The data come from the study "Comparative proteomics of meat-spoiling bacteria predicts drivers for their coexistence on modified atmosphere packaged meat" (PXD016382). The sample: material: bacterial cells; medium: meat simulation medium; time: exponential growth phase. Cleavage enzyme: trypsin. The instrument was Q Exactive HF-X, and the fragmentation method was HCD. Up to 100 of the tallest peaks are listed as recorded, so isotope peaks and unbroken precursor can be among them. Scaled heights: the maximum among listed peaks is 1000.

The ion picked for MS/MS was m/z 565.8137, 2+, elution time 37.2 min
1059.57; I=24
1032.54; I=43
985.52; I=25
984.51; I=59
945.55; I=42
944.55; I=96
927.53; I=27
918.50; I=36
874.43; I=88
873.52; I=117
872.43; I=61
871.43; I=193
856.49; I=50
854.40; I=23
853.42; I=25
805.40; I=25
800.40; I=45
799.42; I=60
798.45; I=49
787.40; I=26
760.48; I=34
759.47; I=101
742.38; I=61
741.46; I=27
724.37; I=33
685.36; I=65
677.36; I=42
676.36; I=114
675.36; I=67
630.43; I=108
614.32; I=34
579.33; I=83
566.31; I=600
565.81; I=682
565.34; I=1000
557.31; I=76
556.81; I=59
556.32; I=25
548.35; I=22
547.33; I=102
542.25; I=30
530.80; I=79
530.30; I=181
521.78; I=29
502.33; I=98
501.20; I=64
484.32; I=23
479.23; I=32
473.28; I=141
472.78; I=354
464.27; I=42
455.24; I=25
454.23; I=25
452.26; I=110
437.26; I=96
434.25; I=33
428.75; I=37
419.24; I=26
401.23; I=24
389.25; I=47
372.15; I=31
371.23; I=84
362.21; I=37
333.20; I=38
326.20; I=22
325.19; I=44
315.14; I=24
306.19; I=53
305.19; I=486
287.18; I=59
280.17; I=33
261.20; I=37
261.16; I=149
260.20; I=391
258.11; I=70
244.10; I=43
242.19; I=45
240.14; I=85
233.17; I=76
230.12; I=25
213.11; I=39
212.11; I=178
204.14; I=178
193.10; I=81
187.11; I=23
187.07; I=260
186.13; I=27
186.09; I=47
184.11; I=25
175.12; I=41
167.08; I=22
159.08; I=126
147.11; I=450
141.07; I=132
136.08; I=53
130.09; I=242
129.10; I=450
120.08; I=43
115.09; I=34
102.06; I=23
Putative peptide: ADANEKLEIK
Match confidence: 99%
Runners-up: n/a
Formula: C48H83N13O18; Calculated monoisotopic mass: 1129.5979 Da; Backbone bonds with an ion: 9 of 9; Measured neutral mass: 1129.613 Da; Residues whose order the peaks leave open: none
Fragment assignments:
565.81	p^2+
566.31	p^2+ 13C
129.10	y1-H2O
147.11	y1
260.20	y2
472.78	y8^2+
187.07	b2
130.09	y1-NH3
871.43	b8
530.30	y9^2+
473.28	y8^2+ 13C
159.08	a2
873.52	y7
630.43	y5
759.47	y6
502.33	y4
437.26	y7^2+
944.55	y8
371.23	y3-H2O
530.80	y9^2+ 13C
557.31	p-H2O^2+ 13C
258.11	b3
501.20	b5
872.43	b8 13C
742.38	b7
556.81	p-H2O^2+
984.51	b9
856.49	y7-NH3
186.09	AN internal
389.25	y3
242.19	y2-H2O
244.10	NE internal
945.55	y8 13C
464.27	y8-NH3^2+
261.20	y2 13C
428.75	y7-NH3^2+
760.48	y6 13C
724.37	b7-H2O
372.15	b4
521.78	y9-NH3^2+
741.46	y6-H2O
927.53	y8-NH3
853.42	b8-H2O
985.52	b9 13C
230.12	a3
315.14	ANE internal
1059.57	y9
484.32	y4-H2O
854.40	b8-NH3
102.06	immonium E